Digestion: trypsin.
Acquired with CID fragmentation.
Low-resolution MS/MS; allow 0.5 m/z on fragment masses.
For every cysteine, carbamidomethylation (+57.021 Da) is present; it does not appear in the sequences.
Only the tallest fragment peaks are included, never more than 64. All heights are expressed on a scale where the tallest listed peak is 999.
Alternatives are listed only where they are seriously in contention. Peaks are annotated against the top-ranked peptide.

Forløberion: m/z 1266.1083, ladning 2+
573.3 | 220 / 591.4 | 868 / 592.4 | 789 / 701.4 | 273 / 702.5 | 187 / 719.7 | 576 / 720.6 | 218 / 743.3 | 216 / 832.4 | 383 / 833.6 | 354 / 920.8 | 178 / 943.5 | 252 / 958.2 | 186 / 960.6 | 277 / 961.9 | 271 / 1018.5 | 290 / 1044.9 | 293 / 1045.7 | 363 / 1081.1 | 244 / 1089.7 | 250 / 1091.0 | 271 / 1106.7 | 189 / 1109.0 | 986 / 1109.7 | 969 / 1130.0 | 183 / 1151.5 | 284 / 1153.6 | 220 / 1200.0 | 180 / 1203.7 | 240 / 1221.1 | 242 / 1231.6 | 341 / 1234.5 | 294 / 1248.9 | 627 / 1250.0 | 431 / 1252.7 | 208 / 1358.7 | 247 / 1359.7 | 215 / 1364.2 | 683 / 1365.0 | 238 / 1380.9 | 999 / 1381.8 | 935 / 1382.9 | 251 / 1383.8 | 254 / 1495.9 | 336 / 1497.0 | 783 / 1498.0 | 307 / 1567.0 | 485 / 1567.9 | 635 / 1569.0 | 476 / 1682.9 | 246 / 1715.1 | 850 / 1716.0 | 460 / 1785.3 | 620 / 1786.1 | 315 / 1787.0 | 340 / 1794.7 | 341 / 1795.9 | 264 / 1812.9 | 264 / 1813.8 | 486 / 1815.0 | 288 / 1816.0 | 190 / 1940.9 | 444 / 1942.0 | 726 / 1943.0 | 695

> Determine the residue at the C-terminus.
K = lysine.

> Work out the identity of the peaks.
mz,ion
591.4,y5
719.7,y6
832.4,y7
960.6,y8
1089.7,y9
1252.7,y10
1380.9,y11
1495.9,y12
1567.0,y13
1785.3,y15
1044.9,y18++
1109.0,y20++
1151.5,b11
1812.9,b16
1940.9,b17
1018.5,b10-H2O
1682.9,b15-NH3
720.6,y6 isotope
1381.8,y11 isotope
1786.1,y15 isotope

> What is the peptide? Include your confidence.
WEGASSEAFADQYEQLKPSFIK - 99%

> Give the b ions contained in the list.
b11, b16 and b17.

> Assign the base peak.
At m/z 1380.9: y11, corresponding to the last 11 residues (QYEQLKPSFIK), charge 1+.

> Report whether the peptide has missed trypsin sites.
Zero.